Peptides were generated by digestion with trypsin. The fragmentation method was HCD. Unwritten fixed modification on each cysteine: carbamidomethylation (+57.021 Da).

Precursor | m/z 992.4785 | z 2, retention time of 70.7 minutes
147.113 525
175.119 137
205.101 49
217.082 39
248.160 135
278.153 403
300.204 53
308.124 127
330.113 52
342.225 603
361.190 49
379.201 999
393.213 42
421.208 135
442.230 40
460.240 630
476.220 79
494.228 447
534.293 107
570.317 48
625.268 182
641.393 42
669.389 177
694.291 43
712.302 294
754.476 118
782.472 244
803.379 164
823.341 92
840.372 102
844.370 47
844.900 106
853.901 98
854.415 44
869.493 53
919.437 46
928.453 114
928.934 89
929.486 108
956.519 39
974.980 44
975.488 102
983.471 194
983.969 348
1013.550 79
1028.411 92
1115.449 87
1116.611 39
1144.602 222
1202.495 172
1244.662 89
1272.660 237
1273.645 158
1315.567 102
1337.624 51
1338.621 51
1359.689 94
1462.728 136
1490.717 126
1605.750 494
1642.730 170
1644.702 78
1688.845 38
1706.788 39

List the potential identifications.
KGRPMVISSGMQSMDTMK - almost certain, 99%

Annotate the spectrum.
379.201 [y3+]; 342.225 [b3+]; 147.113 [y1+]; 1605.750 [b15+]; 494.228 [y4+]; 278.153 [y2+]; 983.969 [prec-NH3++]; 712.302 [y6+]; 782.472 [b7+]; 1272.660 [b12+]; 1144.602 [b11+]; 983.471 [prec-H2O++]; 625.268 [y5+]; 669.389 [b6+]; 1202.495 [y11+]; 1642.730 [y15+]; 803.379 [b15++]; 1462.728 [a14+]; 1490.717 [b14+]; 754.476 [a7+]; 844.900 [b16-H2O++]; 840.372 [y7+]; 1315.567 [y12+]; 853.901 [b16++]; 1359.689 [b13+]; 823.341 [y7-NH3+]; 1028.411 [y9+]; 1244.662 [a12+]; 1115.449 [y10+]; 1013.550 [b10+]; 476.220 [y4-H2O+]; 869.493 [b8+]; 361.190 [y3-H2O+]; 570.317 [b5+]; 919.437 [b17++]; 694.291 [y6-H2O+]; 641.393 [a6+]; 1706.788 [b16+]; 217.082 [internal DT]; 956.519 [b9+]

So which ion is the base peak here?
The peak at m/z 379.201 is the ion y3+, which here means the last 3 residues (TMK), charge 1+.